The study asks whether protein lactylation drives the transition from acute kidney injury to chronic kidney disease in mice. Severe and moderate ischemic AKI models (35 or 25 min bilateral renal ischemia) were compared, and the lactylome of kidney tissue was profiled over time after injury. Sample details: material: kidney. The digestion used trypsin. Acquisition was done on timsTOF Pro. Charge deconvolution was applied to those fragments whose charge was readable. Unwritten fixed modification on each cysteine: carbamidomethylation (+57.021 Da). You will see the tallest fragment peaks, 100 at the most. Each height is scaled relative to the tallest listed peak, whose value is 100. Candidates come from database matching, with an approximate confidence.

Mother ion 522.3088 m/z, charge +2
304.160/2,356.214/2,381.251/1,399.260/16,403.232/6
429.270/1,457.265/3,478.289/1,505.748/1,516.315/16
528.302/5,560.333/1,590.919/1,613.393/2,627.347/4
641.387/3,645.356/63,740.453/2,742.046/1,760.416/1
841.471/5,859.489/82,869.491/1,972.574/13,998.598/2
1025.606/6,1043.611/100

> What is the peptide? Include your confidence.
ALK(+86.04)EIVER, high

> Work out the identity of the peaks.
{"y_2+": 304.16, "y_3+": 403.23, "y_4+": 516.32, "y_5+": 645.36, "y_6+": 859.49, "y_7+": 972.57, "b_3+": 399.26, "b_4+": 528.30, "b_5+": 641.39, "b_6+": 740.45, "b_7+": 869.49, "y_5-H2O+": 627.35, "y_6-H2O+": 841.47, "b_3-H2O+": 381.25, "a_5+": 613.39, "prec+": 1043.61, "internal LK(+86.04)E": 457.27}

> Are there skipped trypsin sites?
No missed cleavages.

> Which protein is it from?
Caprin-1 (Caprin1, Q60865), residues 230 to 237.

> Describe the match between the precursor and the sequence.
By calculation the m/z is 522.3084, which means an error of +0.8 ppm.

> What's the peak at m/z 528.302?
The ion observed at m/z 528.302 is b_4+. It represents the first 4 residues (ALKE), charge 1+.